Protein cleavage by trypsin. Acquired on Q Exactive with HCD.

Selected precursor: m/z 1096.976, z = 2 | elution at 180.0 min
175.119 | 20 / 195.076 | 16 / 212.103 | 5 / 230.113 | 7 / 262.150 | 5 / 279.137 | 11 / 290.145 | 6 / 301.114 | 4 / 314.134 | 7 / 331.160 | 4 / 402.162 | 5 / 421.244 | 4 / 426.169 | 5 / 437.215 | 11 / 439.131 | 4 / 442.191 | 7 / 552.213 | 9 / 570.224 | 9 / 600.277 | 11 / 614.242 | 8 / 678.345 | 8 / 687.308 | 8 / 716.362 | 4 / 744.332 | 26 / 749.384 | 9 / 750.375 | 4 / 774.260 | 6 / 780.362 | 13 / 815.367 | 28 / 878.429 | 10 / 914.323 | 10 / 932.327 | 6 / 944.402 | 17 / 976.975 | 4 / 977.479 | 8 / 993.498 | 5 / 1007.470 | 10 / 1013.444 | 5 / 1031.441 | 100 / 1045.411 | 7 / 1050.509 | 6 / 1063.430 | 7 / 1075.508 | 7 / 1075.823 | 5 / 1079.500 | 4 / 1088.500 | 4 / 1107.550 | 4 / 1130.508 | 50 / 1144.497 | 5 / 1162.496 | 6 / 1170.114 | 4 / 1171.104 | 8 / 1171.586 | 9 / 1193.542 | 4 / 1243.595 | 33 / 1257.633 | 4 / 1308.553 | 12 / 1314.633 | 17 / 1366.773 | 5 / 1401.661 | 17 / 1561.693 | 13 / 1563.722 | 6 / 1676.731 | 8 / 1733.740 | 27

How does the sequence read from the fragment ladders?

Precursor m/z 1096.976, charge 2+, neutral mass 2191.937 Da.

y series, C-terminal end first, starting from the mass of water plus a proton (19.018):
y1 175.119: +156.101 = R
y2 290.145: +115.026 = D
y3 437.215: +147.070 = F
y4 600.277: +163.062 = Y
y5 687.308: +87.031 = S
y6 744.332: +57.024 = G
y7 815.367: +71.035 = A
y8 944.402: +129.035 = E
y9 1031.441: +87.039 = S
y10 1130.508: +99.067 = V
y11 1243.595: +113.087 = L/I
y12 1314.633: +71.038 = A
y13 1401.661: +87.028 = S
y14 1561.693: +160.032 = C(+57.02)
y15 1676.731: +115.038 = D
y16 1733.740: +57.009 = G
Step from the final y ion to the whole peptide (MH+): 459.20 = unidentified residues

b series (read from the N-terminus; start 1.007, a proton):
b? 1063.430: +1062.423 = unidentified residues
b? 1162.496: +99.066 = V

Result: <gap 459.20>GDC(+57.02)SALVSEAGSYFDR, incomplete where a mass is shown. L stands for leucine or isoleucine, which have the same mass.

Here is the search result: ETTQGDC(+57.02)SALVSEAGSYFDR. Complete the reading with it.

459.20 Da is ETTQ, whose residues add up to 459.197.
Calculated mass 2191.933 Da; observed 2191.937 Da.

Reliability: 0.99
Peak annotations:
mz,ion
1031.441,y9
1130.508,y10
1243.595,y11
815.367,y7
1733.740,y16
744.332,y6
175.119,y1
1401.661,y13
1314.633,y12
944.402,y8
1561.693,y14
437.215,y3
600.277,y4
614.242,b6-H2O
1676.731,y15
687.308,y5
1063.430,b10
230.113,internal TQ
314.134,b3-H2O
442.191,b4-H2O
1162.496,b11
290.145,y2
426.169,internal YFD
212.103,internal TQ-H2O
402.162,internal TQGD
1144.497,b11-H2O
331.160,internal TTQ
301.114,internal QGD